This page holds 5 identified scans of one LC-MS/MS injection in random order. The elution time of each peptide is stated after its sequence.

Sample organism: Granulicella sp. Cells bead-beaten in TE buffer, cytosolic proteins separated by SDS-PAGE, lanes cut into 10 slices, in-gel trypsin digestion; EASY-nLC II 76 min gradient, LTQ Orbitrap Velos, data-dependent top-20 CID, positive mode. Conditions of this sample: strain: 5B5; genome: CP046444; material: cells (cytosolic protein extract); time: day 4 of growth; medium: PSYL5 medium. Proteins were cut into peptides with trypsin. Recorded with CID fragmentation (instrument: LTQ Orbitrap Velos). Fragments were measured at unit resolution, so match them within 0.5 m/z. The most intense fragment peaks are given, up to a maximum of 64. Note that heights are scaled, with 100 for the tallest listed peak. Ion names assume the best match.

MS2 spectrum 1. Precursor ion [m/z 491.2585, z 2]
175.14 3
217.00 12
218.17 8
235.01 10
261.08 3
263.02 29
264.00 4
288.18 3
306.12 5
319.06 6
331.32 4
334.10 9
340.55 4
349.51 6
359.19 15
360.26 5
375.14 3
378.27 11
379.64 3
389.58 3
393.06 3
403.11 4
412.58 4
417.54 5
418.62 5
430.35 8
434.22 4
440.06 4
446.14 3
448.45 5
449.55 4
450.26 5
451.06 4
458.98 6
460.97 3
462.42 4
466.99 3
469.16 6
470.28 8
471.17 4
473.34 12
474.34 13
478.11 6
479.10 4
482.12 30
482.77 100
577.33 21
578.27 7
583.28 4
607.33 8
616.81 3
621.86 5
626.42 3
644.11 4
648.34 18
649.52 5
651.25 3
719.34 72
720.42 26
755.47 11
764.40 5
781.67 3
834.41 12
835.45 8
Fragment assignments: 218.17 [y2 +AK] | 331.32 [y3 +L] | 430.35 [y4 +V] | 577.33 [y5 +M(+15.99)] | 648.34 [y6 +A] | 719.34 [y7 +A] | 834.41 [y8 +D] | 263.02 [b2 +FD] | 334.10 [b3 +A] | 651.25 [b6 +AM(+15.99)V] | 764.40 [b7 +L] | 235.01 [a2] | 306.12 [a3] | 482.12 [p-H2O(2+)] | 578.27 [y5 iso1] | 649.52 [y6 iso1] | 720.42 [y7 iso1]
Candidate peptides: {"FDAAM(+15.99)VLAK": 0.99}
RT: 44.2 min

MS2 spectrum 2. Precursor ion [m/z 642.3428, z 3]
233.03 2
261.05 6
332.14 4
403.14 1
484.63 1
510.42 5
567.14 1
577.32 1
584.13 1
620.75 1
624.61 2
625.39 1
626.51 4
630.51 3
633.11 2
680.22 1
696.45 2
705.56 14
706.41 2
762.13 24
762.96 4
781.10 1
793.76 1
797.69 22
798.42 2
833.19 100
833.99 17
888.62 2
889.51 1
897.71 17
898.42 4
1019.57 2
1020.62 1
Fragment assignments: 705.56 [y11(2+)] | 762.13 [y12(2+) +L] | 797.69 [y13(2+) +A] | 833.19 [y14(2+) +A] | 897.71 [y15(2+) +E] | 261.05 [b2 +ME] | 332.14 [b3 +A] | 510.42 [b9(2+)] | 233.03 [a2]
Candidate peptides: {"MEAALENPYILIYEKK": 0.99}
RT: 66.2 min

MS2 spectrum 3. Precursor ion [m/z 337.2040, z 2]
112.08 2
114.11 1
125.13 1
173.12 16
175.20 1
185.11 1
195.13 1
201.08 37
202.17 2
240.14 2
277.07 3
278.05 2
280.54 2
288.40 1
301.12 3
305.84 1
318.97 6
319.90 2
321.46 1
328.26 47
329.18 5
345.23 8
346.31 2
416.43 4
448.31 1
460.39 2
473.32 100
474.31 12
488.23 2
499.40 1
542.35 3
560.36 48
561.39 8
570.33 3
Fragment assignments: 175.20 [y1 +R] | 345.23 [y3 +GL] | 416.43 [y4 +A] | 473.32 [y5 +G] | 560.36 [y6 +S] | 201.08 [b2 +IS] | 542.35 [y6-H2O] | 240.14 [b3-H2O] | 173.12 [a2] | 301.12 [a4] | 328.26 [p-H2O(2+)] | 474.31 [y5 iso1] | 561.39 [y6 iso1]
Candidate peptides: {"ISGAGLR": 0.99}
RT: 18.1 min

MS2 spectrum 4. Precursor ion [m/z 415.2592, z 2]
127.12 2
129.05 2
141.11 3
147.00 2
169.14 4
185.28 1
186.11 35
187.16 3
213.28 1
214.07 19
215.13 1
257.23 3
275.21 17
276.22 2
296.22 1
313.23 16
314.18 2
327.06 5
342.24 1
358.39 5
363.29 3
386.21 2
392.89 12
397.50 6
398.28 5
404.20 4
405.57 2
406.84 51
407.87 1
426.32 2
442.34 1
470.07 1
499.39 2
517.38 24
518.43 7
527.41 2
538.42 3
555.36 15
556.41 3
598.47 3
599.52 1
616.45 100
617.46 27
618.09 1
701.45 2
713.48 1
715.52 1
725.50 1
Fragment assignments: 147.00 [y1 +K] | 275.21 [y2 +K] | 404.20 [y3 +E] | 517.38 [y4 +I] | 616.45 [y5 +V] | 358.39 [y6(2+) +V] | 214.07 [b2 +NV] | 313.23 [b3 +V] | 426.32 [b4 +I] | 555.36 [b5 +E] | 257.23 [y2-H2O] | 598.47 [y5-H2O] | 538.42 [b5-NH3] | 186.11 [a2] | 527.41 [a5] | 518.43 [y4 iso1] | 556.41 [b5 iso1] | 599.52 [y5-H2O iso1] | 617.46 [y5 iso1]
Candidate peptides: {"NVVIEKK": 0.90}
RT: 12.8 min

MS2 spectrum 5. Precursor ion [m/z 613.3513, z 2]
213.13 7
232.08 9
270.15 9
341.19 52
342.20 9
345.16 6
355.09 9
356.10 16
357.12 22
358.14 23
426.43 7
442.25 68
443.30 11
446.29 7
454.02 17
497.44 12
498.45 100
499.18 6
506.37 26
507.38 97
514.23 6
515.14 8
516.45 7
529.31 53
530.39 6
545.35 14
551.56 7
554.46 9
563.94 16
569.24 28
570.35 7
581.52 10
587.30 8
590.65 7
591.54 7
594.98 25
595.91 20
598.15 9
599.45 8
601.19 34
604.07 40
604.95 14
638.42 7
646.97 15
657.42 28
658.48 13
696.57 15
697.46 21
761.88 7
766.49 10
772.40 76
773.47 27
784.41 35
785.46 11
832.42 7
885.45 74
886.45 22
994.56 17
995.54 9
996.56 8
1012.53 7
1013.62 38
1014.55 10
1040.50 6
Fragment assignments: 232.08 [y2 +GR] | 345.16 [y3 +I] | 442.25 [y4 +P] | 529.31 [y5 +S] | 657.42 [y6 +Q] | 772.40 [y7 +D] | 885.45 [y8 +I] | 1013.62 [y9 +Q] | 507.38 [y9(2+)] | 563.94 [y10(2+) +I] | 213.13 [b2 +VI] | 341.19 [b3 +Q] | 569.24 [b5 +ID] | 697.46 [b6 +Q] | 784.41 [b7 +S] | 994.56 [b9 +PI] | 766.49 [b7-H2O] | 426.43 [a4] | 604.07 [p-H2O(2+)] | 443.30 [y4 iso1] | 530.39 [y5 iso1] | 570.35 [b5 iso1] | 658.48 [y6 iso1] | 773.47 [y7 iso1] | 785.46 [b7 iso1] | 886.45 [y8 iso1] | 1014.55 [y9 iso1]
Candidate peptides: {"VIQIDQSPIGR": 0.99}
RT: 43.4 min